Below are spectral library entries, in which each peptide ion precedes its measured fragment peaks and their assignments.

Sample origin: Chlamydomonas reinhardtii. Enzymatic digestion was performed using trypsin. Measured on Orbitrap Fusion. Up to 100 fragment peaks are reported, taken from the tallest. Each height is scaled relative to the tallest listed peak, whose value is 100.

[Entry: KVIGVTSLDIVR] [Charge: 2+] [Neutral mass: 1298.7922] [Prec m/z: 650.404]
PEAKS
129.102; 49
155.154; 6
175.119; 8 (y1)
183.149; 14
186.322; 4
197.165; 8
208.554; 4
211.145; 4 (b2-NH3)
212.262; 5
216.869; 5
220.192; 4
221.568; 5
224.256; 5
228.170; 12 (b2)
232.373; 5
234.236; 5
248.886; 4
260.250; 4
260.907; 4
266.036; 5
285.447; 5
291.435; 5
292.259; 6
311.543; 4
315.629; 5
316.547; 5
323.244; 7 (b3-H2O)
325.796; 4
341.254; 10 (b3)
341.641; 5
351.171; 4
368.883; 5
374.142; 5
387.271; 9 (y3)
387.785; 4
390.727; 5
391.917; 5
408.283; 5
419.958; 5
424.072; 5
428.756; 6
437.733; 5
437.881; 4
444.902; 5
469.348; 5 (a5)
478.866; 5
497.343; 12 (b5)
502.298; 6 (y4)
512.160; 4
512.727; 5
515.644; 5
524.246; 6
525.087; 5
558.188; 5
571.501; 5
580.959; 5
593.008; 5
598.785; 5
607.290; 4
616.989; 6
636.409; 4
641.891; 7 (p-NH3^2)
660.539; 5
673.228; 5
677.534; 5
692.157; 5
702.415; 10 (y6)
704.731; 6
765.136; 5
770.478; 5
803.461; 46 (y7)
829.898; 5
837.829; 5
858.401; 5
890.774; 5
918.470; 5
959.552; 70 (y9)
970.577; 5
1008.841; 5
1030.494; 5
1039.991; 5
1046.364; 5
1057.394; 5
1072.635; 100 (y10)
1171.701; 31 (y11)
1178.999; 5
1179.710; 6
1191.413; 6
1202.547; 5
1212.651; 5
1214.748; 5
1230.301; 5
1296.898; 6
Confidence: 99%

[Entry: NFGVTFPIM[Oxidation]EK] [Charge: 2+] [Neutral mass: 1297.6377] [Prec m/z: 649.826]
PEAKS
101.060; 4
101.072; 4
120.081; 46 (immonium F)
123.081; 5
130.065; 13
175.087; 13
206.867; 4
217.097; 13
221.130; 4
234.123; 100 (a2)
245.093; 8 (b2-NH3)
258.146; 4 (y2-H2O)
260.103; 7
262.118; 71 (b2)
275.415; 4
302.115; 8 (b3-NH3)
319.140; 61 (b3)
358.177; 6 (int PIM[Oxidation])
359.191; 5 (y3-CH4SO)
423.188; 28 (y3)
487.222; 5 (int PIM[Oxidation]E)
569.328; 49 (y5-CH4SO)
633.325; 80 (y5)
716.396; 7 (y6-CH4SO)
780.394; 26 (y6)
817.444; 31 (y7-CH4SO)
881.439; 33 (y7)
973.531; 31 (y9-CH4SO)
1037.535; 23 (y9)
Confidence: 99%

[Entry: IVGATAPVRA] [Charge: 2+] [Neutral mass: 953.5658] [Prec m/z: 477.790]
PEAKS
129.102; 3
147.113; 3
157.134; 24
172.224; 3
173.485; 11
180.747; 3
185.165; 51 (a2)
187.564; 3
206.017; 3
213.160; 17 (b2)
213.623; 3
220.472; 3
225.619; 3
244.165; 8
253.441; 3
266.186; 3
270.181; 8 (b3)
279.071; 3
283.140; 4
284.112; 3
291.672; 4
292.162; 3
295.103; 3
296.152; 3
296.161; 3
298.148; 3
298.276; 4
300.356; 3
301.036; 3
308.267; 4
313.224; 4
314.414; 3
315.203; 5
332.230; 3
340.197; 10
344.814; 4
348.515; 3
354.834; 3
357.194; 11
357.597; 3
361.766; 4
375.800; 3
383.076; 4
385.705; 5
413.851; 4
414.786; 3
421.482; 3
424.487; 3
425.250; 8 (y4-NH3)
442.276; 10 (y4)
443.934; 4
446.634; 3
474.215; 3
486.907; 3
504.039; 4
513.314; 11 (y5)
544.639; 3
553.755; 4
578.951; 3
589.109; 3
609.458; 3
609.919; 3
614.361; 19 (y6)
622.570; 4
645.101; 3
650.379; 4
660.587; 4
669.692; 4
671.382; 3
685.401; 4 (y7)
689.208; 4
690.679; 3
694.297; 4
699.109; 4
716.396; 3
724.412; 6 (y8-H2O)
739.603; 4
741.288; 3
742.420; 100 (y8)
743.698; 3
768.402; 3
770.404; 27
780.740; 3
841.487; 7 (y9)
871.982; 3
872.329; 4
906.959; 3
927.404; 4
Confidence: 99%

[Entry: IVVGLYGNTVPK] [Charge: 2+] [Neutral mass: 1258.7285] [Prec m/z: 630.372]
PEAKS
115.840; 6
120.677; 7
136.073; 8
136.076; 100 (immonium Y)
150.775; 14
150.782; 22
150.788; 16
150.793; 15
173.485; 23
185.165; 98 (a2)
193.097; 46
199.851; 11
204.474; 11
208.876; 12
213.160; 74 (b2)
221.092; 11
225.137; 11
244.165; 37 (y2)
250.951; 12
267.812; 10
270.181; 13 (int VGL)
279.221; 11
294.993; 12
307.450; 12
321.741; 10
324.199; 12
328.509; 12
334.388; 11
339.134; 16
362.370; 10
369.250; 13 (b4)
381.378; 11
384.155; 46
400.165; 14
413.305; 11
429.688; 12
445.449; 13
458.393; 13
460.220; 13
473.496; 11
489.875; 13
509.486; 10
520.265; 15
524.261; 11
524.295; 24 (y10^2)
551.190; 12
560.795; 11
575.251; 13
576.640; 11
594.931; 12
595.264; 20
600.309; 17
615.346; 27 (y6)
624.217; 12
634.816; 12
664.308; 41
665.065; 12
670.320; 13
674.458; 13
683.427; 12
688.332; 15
695.643; 12
713.395; 37
715.048; 11
735.664; 11
758.448; 13
761.629; 11
777.393; 61
778.412; 56 (y7)
798.460; 12
804.423; 12
812.465; 28
835.813; 11
843.401; 11
845.461; 13
854.274; 12
876.460; 24
880.117; 11
881.830; 10
899.496; 12 (b9-H2O)
904.446; 12
917.905; 15
948.515; 61 (y9)
973.603; 11
1007.378; 11
1047.583; 63 (y10)
1064.277; 13
1107.538; 11
1116.769; 15
1117.478; 13
1135.240; 11
1135.581; 11
1149.146; 11
1157.608; 12
1212.217; 13
Confidence: 99%